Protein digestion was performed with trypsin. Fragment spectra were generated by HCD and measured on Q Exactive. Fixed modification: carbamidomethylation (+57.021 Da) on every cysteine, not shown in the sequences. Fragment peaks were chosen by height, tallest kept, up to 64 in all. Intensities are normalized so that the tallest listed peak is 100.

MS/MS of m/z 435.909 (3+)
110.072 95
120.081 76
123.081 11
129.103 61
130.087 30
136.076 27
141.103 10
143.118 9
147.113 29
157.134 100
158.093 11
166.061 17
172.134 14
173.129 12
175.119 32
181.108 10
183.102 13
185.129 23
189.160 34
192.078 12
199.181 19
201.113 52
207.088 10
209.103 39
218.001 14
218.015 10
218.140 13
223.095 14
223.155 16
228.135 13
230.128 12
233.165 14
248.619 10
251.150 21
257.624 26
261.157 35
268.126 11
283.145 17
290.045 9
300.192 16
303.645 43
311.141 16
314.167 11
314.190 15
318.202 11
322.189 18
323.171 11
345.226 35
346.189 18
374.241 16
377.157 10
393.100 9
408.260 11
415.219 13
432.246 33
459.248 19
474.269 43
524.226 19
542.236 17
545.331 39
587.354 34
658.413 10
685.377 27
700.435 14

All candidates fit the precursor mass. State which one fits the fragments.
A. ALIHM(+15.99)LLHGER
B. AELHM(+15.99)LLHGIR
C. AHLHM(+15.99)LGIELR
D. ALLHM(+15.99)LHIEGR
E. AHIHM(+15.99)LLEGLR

AHIHM(+15.99)LLEGLR, listed as E.

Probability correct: 0.99
Fragment matches:
110.07,imm H
158.09,y1-NH3
175.12,y1
181.11,a2
209.10,b2
230.13,b4²⁺
303.65,b5²⁺
322.19,b3
345.23,y3
459.25,b4
474.27,y4
587.35,y5
700.44,y6